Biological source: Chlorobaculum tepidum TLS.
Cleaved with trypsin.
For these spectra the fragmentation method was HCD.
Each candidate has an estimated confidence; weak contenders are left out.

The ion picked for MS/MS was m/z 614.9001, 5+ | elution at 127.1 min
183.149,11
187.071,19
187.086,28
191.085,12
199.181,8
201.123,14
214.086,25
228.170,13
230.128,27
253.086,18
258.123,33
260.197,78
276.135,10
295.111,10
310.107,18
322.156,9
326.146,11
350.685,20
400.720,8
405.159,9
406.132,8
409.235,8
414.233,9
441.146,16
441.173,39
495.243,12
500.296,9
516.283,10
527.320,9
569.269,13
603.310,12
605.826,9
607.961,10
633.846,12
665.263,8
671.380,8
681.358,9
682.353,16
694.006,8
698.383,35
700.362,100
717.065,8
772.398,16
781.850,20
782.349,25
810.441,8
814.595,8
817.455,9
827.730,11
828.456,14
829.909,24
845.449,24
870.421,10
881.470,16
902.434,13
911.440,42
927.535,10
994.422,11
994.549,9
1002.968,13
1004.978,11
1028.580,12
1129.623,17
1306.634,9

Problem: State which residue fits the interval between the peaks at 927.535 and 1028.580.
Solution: The gap equals 101.045 and corresponds to threonine (T), which has a residue mass of 101.048.

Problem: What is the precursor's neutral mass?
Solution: Using (m/z − 1.00728) × 5, the mass is 3069.464 Da.

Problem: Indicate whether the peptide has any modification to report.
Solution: Yes. Mods: oxidation on M9.

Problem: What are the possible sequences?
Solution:
1. VKGEIGNFM[+15.9949]AWYDYNHTTVKPGGNDIK	confident, 99%

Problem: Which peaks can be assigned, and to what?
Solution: 187.071 (GE internal), 201.123 (TV internal), 228.170 (b(2)), 230.128 (AW-CO internal), 258.123 (AW internal), 260.197 (y(2)), 295.111 (FM[+15.9949] internal), 326.146 (PGGN internal), 350.685 (y(7)++), 405.159 (M[+15.9949]AW internal), 414.233 (b(4)), 441.173 (PGGND internal), 527.320 (b(5)), 603.310 (y(6)), 607.961 (y(16)+++), 633.846 (y(12)++), 681.358 (b(7)-NH3), 682.353 (y(7)-H2O), 698.383 (b(7)), 700.362 (y(7)), 772.398 (y(14)++), 810.441 (y(8)-H2O), 817.455 (a(8)), 828.456 (y(8)), 829.909 (y(15)++), 845.449 (b(8)), 902.434 (y(16)-H2O++), 911.440 (y(16)++), 927.535 (y(9)), 1028.580 (y(10)), 1129.623 (y(11))

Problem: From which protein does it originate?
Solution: Uncharacterized protein (CT1804, Q8KBI3), residues 303 to 329.

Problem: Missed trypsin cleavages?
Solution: The number of missed sites is 1: after K2.

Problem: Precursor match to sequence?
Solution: The mass error is -0.4 ppm, as the calculated m/z is 614.9004.

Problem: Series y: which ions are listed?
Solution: y2, y6, y7, y8, y9, y10, y11, y12, y14, y15 and y16.